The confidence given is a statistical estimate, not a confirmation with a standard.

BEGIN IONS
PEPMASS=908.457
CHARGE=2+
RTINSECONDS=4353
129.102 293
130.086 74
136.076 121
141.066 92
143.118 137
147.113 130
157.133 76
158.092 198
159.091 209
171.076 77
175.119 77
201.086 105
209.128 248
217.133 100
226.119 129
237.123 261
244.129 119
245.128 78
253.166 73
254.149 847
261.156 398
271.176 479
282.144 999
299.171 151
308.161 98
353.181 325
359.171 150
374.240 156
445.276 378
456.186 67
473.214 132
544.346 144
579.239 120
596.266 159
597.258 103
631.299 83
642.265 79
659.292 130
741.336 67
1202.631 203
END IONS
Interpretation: [+57.0215]-QLAEDPFNNWVALNK 0.25
Annotation: 282.14 is b2-NH3, 271.18 is a2, 261.16 is y2, 445.28 is y4, 353.18 is b3-NH3, 129.10 is y1-H2O, 159.09 is immonium W, 1202.63 is y10, 158.09 is a1, 596.27 is b5-H2O, 374.24 is y3, 299.17 is b2, 359.17 is int. PFN, 544.35 is y5, 473.21 is int. PFNN, 147.11 is y1, 659.29 is int. PFNNW, 244.13 is y2-NH3, 201.09 is int. AE, 217.13 is int. PF-CO, 245.13 is int. PF, 130.09 is y1-NH3

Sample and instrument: The sample was sourced from Escherichia coli. Protease used: trypsin. Fragmentation was carried out by HCD, with Q Exactive as the instrument.